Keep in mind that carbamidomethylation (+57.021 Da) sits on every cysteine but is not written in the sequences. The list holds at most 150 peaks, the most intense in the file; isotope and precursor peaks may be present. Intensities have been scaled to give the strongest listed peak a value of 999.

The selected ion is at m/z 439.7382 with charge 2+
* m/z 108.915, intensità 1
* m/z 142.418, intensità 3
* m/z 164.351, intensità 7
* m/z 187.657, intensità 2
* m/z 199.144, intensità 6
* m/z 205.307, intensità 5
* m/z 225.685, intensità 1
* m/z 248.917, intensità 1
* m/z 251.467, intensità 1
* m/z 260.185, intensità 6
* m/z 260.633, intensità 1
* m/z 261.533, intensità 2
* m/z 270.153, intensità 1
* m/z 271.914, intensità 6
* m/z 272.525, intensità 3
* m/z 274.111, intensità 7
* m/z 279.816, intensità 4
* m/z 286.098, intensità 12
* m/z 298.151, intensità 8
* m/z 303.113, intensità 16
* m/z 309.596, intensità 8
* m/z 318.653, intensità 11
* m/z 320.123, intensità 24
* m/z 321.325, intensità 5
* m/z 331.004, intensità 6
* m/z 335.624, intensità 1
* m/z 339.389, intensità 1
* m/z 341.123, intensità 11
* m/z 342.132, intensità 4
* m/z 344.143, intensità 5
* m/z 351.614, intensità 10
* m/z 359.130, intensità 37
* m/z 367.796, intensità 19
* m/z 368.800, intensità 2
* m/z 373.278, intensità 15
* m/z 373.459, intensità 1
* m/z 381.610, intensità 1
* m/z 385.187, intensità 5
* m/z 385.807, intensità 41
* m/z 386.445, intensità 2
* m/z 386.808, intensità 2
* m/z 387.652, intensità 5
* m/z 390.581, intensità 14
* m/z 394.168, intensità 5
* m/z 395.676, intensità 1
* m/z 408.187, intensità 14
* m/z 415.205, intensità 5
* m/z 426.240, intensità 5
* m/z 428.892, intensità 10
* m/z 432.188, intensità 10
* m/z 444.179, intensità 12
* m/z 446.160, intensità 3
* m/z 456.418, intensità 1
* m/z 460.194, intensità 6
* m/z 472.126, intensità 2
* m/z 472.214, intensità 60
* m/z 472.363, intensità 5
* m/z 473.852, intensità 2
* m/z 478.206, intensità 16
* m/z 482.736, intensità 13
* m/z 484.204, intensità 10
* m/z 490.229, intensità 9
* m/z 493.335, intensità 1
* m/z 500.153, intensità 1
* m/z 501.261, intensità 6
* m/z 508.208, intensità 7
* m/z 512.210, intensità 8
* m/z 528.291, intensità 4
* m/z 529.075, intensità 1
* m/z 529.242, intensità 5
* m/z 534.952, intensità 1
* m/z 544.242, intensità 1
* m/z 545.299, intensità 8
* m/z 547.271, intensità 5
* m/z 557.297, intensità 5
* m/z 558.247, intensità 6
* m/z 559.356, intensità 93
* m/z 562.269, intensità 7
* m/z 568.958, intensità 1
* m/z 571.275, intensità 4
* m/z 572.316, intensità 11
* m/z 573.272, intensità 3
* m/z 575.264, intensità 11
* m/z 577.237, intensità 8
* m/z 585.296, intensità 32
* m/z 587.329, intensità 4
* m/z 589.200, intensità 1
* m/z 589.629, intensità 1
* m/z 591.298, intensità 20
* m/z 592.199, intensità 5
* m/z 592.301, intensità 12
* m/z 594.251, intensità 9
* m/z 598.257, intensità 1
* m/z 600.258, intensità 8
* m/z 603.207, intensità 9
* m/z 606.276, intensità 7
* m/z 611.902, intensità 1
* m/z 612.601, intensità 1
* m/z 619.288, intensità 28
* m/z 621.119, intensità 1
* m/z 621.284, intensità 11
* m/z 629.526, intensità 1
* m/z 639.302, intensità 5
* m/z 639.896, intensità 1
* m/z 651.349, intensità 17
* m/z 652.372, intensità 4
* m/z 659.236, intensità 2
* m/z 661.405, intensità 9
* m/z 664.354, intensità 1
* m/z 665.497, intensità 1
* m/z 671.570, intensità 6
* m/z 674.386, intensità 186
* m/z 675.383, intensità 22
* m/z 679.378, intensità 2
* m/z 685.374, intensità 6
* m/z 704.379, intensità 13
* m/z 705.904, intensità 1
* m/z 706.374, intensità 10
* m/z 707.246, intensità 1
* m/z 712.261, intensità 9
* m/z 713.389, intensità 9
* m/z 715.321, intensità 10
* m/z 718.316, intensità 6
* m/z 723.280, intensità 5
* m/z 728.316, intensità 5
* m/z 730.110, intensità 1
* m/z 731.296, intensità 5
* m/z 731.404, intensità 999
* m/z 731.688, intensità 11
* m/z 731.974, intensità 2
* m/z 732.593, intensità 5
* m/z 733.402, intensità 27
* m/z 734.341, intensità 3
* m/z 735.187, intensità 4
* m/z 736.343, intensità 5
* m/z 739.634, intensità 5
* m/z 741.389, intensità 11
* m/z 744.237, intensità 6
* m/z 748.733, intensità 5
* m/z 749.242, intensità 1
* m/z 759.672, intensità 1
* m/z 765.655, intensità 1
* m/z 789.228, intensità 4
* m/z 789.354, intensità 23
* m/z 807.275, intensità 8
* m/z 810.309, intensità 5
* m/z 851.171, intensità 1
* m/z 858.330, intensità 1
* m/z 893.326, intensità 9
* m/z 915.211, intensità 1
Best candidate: FGDWLLK (prob. 0.99)
Formula: C44H63N9O10
Intensity explained: 62%
Protein match: Phospholipid/glycerol acyltransferase domain-containing protein (PDIGIT_LOCUS6312, A0A9W4XIK2)
Protein's organism: Periconia digitata
Specificity: one end was not made by the enzyme
Annotated peaks: 320.123 [b3] | 373.278 [y3] | 472.214 [int(GDWL)] | 559.356 [y4] | 619.288 [b5] | 674.386 [y5] | 675.383 [y5 M+1] | 713.389 [y6-H2O] | 731.404 [y6]

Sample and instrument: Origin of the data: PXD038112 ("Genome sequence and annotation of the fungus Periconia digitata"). organism=Periconia digitata. Sample details: strain: Y3 (CNCM I-4278); material: mycelium. Digestion was done with trypsin. Instrument | timsTOF Pro.